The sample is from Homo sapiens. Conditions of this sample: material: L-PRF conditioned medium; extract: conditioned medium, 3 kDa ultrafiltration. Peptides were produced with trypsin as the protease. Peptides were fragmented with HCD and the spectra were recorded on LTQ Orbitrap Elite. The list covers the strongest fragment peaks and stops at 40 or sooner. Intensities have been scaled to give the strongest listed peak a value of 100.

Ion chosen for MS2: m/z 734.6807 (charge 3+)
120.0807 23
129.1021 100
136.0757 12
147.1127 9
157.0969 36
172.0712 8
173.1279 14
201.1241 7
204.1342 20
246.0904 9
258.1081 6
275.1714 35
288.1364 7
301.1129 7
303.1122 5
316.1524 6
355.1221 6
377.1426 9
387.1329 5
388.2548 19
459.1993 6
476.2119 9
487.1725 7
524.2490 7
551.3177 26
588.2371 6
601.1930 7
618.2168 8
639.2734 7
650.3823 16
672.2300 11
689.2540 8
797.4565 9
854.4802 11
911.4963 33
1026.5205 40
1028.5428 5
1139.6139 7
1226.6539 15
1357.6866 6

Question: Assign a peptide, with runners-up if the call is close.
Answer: (+43.01)-IMNGEADAMSLDGGFVYIAGK [probable]

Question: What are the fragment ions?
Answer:
120.08  immonium F
129.10  a1+
136.08  immonium Y
147.11  y1+
157.10  b1+
172.07  NG internal
173.13  SL-CO internal
201.12  SL internal
204.13  y2+
246.09  MN internal
258.11  GEA internal
275.17  y3+
288.14  b2+
301.11  NGE internal
303.11  MNG internal
316.15  SLD internal
377.14  DGGF internal
388.25  y4+
459.20  b4+
551.32  y5+
588.24  b5+
650.38  y6+
797.46  y7+
854.48  y8+
911.50  y9+
1026.52  y10+
1139.61  y11+
1226.65  y12+
1357.69  y13+

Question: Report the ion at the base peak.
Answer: The ion a1+ accounts for m/z 129.1021: the first residue (I), charge 1+, minus CO.

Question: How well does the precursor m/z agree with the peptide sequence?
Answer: Error in ppm: +3.2 (calculated m/z 734.6784).

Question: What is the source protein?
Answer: Serotransferrin (TF, P02787), residues 400 to 420.

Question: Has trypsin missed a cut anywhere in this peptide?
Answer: None present.